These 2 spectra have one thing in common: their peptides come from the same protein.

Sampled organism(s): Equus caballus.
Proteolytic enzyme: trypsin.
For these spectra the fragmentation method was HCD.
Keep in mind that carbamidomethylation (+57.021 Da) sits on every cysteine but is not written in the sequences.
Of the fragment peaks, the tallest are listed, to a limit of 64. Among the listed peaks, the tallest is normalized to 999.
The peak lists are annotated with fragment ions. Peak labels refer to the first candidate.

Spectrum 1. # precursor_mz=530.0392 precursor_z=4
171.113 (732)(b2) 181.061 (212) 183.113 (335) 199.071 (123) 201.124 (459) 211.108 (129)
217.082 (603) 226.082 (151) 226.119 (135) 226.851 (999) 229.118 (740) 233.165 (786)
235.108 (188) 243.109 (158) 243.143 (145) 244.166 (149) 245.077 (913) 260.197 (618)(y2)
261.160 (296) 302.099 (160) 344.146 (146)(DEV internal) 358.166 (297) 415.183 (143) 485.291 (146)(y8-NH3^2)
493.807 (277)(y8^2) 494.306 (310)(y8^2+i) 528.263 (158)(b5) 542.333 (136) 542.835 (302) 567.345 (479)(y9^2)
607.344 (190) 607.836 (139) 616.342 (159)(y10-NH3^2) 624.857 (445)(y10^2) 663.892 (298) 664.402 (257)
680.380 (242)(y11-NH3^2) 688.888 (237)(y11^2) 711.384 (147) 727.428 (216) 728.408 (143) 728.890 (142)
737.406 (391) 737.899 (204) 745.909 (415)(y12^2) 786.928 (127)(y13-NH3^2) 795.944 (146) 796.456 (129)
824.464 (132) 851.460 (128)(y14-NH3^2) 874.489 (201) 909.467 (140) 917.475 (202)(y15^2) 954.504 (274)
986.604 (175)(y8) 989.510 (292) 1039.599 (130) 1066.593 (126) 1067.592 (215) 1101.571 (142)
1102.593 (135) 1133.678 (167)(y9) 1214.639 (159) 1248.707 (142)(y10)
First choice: GLIDEVNQDFTNRINKLK, 0.99

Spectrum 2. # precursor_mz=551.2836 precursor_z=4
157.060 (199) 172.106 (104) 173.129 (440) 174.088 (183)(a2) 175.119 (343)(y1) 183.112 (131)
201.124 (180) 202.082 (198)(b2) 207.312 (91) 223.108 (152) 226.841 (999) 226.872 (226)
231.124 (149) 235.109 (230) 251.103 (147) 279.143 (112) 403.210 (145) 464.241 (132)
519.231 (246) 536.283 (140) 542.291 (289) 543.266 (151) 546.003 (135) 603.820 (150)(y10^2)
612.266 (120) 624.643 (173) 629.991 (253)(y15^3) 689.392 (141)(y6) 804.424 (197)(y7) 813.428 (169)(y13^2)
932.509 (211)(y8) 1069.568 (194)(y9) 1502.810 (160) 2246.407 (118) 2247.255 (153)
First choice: NSLFDYQKHHKDSNSLIR, 0.99

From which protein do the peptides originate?
Fibrinogen alpha chain (FGA, A0A3Q2HTG2).

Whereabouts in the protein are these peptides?
GLIDEVNQDFTNRINKLK (69-86), NSLFDYQKHHKDSNSLIR (87-104).

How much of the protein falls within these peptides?
36 of 733 amino acid residues (5%).